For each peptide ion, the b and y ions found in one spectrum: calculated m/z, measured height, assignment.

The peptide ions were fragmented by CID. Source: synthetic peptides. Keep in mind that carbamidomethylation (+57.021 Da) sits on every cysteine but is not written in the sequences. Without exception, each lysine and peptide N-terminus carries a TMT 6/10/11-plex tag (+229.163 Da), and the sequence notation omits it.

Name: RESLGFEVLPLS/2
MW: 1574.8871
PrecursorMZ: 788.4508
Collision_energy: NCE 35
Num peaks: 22
316.187 150 y_3
386.271 20 b_1
429.271 70 y_4
460.264 50 b_6++
515.314 60 b_2
524.785 360 b_7++
528.339 50 y_5
574.319 609 b_8++
602.346 30 b_3
630.861 999 b_9++
657.382 130 y_6
679.388 380 b_10++
715.430 460 b_4
735.930 420 b_11++
772.451 70 b_5
804.450 10 y_7
861.472 10 y_8
919.520 40 b_6
1048.562 100 b_7
1061.588 20 y_10
1147.631 180 b_8
1260.715 539 b_9

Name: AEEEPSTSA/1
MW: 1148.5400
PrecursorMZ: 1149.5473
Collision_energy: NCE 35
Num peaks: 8
430.250 130 b_2
462.219 30 y_5
559.292 310 b_3
688.335 999 b_4
785.388 60 b_5
872.420 90 b_6
973.468 200 b_7
1060.500 160 b_8

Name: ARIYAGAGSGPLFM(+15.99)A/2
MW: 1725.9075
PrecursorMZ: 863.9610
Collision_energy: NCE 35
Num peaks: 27
301.207 10 b_1
384.159 50 y_3
457.308 30 b_2
495.290 10 b_8++
538.806 10 b_9++
567.317 90 b_10++
570.393 20 b_3
594.296 70 y_5
615.843 30 b_11++
651.317 50 y_6
672.385 619 b_12++
713.861 10 y_14++
733.456 160 b_4
738.349 30 y_7
745.919 999 b_13++
795.371 40 y_8
804.493 110 b_5
819.437 549 b_14++
923.429 30 y_10
932.552 170 b_7
989.573 40 b_8
994.466 20 y_11
1076.605 90 b_9
1133.626 130 b_10
1157.530 10 y_12
1343.763 100 b_12
1490.832 60 b_13

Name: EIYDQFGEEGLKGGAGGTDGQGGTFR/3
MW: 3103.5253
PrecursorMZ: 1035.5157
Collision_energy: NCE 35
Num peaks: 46
359.213 100 b_1
472.297 80 b_2
480.257 10 y_4
537.278 30 y_5
635.360 60 b_3
722.358 889 y_7
750.387 559 b_4
797.910 50 y_15++
837.385 30 y_8
854.452 20 y_16++
878.446 110 b_5
882.963 270 y_17++
934.496 160 b_12++
938.433 40 y_9
947.484 90 y_18++
963.006 60 b_13++
991.517 90 b_14++
995.454 30 y_10
1025.514 40 b_6
1027.036 10 b_15++
1040.516 10 y_20++
1052.476 70 y_11
1055.547 50 b_16++
1082.536 40 b_7
1084.057 20 b_17++
1114.051 100 y_21++
1123.513 20 y_12
1134.581 20 b_18++
1178.080 340 y_22++
1180.534 50 y_13
1192.094 999 b_19++
1211.578 90 b_8
1220.605 30 b_20++
1235.593 90 y_23++
1237.556 170 y_14
1284.635 50 b_21++
1313.145 20 b_22++
1317.125 120 y_24++
1340.621 120 b_9
1341.656 100 b_23++
1373.667 50 y_25++
1392.180 20 b_24++
1397.642 30 b_10
1465.714 120 b_25++
1510.726 30 b_11
1594.813 20 y_15